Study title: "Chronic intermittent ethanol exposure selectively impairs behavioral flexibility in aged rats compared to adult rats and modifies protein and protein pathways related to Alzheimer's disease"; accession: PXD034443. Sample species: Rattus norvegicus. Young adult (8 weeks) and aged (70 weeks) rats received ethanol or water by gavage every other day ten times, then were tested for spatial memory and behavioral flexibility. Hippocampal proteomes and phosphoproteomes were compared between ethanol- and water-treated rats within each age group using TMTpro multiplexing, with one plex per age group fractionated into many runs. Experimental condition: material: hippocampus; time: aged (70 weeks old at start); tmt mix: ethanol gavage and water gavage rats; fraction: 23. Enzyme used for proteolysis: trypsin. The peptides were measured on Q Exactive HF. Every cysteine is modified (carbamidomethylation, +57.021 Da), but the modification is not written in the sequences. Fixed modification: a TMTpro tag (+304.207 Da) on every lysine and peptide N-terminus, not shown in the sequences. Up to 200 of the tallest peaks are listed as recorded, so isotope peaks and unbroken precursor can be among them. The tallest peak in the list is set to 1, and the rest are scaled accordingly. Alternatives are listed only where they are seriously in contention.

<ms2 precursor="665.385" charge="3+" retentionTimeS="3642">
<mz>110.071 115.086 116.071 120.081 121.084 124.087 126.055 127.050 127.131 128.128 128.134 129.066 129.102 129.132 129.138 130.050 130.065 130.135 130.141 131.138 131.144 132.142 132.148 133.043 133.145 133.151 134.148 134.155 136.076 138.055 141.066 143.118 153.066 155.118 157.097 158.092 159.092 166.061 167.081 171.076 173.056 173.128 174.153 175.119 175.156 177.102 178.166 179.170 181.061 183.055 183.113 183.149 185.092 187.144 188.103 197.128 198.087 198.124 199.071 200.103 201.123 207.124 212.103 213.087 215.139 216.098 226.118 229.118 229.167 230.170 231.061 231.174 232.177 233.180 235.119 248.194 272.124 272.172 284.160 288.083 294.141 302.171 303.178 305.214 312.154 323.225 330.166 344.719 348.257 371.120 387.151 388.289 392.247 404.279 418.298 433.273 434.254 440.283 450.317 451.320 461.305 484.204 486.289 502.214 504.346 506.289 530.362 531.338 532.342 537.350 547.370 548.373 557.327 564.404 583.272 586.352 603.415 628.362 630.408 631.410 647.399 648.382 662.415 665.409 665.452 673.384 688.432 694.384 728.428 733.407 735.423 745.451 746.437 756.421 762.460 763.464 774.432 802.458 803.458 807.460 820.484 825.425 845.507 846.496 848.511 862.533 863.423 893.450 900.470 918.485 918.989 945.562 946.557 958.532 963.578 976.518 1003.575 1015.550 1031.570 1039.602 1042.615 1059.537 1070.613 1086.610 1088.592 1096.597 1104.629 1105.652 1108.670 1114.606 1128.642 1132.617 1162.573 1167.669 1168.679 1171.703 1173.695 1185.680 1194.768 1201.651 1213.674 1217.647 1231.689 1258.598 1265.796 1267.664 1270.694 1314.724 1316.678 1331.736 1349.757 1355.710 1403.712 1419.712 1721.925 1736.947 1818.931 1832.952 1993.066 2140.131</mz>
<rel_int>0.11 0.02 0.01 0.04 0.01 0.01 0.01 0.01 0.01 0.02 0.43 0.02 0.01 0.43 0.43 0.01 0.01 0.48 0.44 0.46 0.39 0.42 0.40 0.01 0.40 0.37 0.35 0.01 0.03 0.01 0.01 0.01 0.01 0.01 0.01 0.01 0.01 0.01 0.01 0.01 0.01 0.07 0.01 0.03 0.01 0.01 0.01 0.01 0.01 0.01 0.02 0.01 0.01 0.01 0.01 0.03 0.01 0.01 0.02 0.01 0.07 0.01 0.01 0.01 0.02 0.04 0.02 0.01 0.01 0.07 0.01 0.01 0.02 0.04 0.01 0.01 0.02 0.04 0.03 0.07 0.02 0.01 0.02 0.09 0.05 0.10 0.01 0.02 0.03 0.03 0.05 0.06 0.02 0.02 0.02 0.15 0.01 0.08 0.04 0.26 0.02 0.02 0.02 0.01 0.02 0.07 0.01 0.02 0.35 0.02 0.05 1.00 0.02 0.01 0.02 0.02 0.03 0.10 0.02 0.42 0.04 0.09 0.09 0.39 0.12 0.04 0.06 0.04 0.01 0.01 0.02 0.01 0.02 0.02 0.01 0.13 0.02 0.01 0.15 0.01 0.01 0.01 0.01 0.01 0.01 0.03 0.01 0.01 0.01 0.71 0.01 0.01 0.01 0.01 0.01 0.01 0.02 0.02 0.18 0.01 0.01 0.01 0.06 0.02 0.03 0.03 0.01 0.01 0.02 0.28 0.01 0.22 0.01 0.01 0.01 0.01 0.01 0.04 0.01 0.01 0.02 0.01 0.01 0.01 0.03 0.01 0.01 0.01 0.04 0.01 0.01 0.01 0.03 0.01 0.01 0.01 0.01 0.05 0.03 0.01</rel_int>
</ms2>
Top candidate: QVVGDDLTVTNPK, probability 99%
Theoretical neutral mass: 1993.1341 Da
Bonds covered: 12 of 12
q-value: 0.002
Order taken from the database: none
Peaks accounted for:
127.131 tag reporter
128.128 tag reporter
128.134 tag reporter
129.102 int VG-CO
129.132 tag reporter
129.138 tag reporter
130.135 tag reporter
130.141 tag reporter
131.138 tag reporter
131.144 tag reporter
132.142 tag reporter
132.148 tag reporter
133.145 tag reporter
133.151 tag reporter
134.148 tag reporter
134.155 tag reporter
157.097 int VG
173.056 int GD
173.128 int TV-CO
183.113 int TV-H2O
187.144 int LT-CO
188.103 int TN-CO
197.128 int LT-H2O
198.087 int TN-H2O
201.123 int TV
212.103 int NP
215.139 int LT
216.098 int TN
229.118 int DL
231.061 int DD
272.124 int VGD
284.160 int TVT-H2O
288.083 int GDD
302.171 int TVT
305.214 cleaved tag
312.154 int DLT-H2O
330.166 int DLT
387.151 int VGDD
433.273 b1
451.320 y1
504.346 a2
530.362 y2-H2O
532.342 b2
548.373 y2
603.415 a3
631.410 b3
662.415 y3
688.432 b4
745.451 y4-H2O
746.437 y4-NH3
763.464 y4
803.458 b5
845.507 y5-NH3
862.533 y5
900.470 b6-H2O
918.485 b6
945.562 y6-H2O
946.557 y6-NH3
963.578 y6
1003.575 a7
1031.570 b7
1104.629 a8
1114.606 b8-H2O
1132.617 b8
1213.674 b9-H2O
1231.689 b9
1314.724 b10-H2O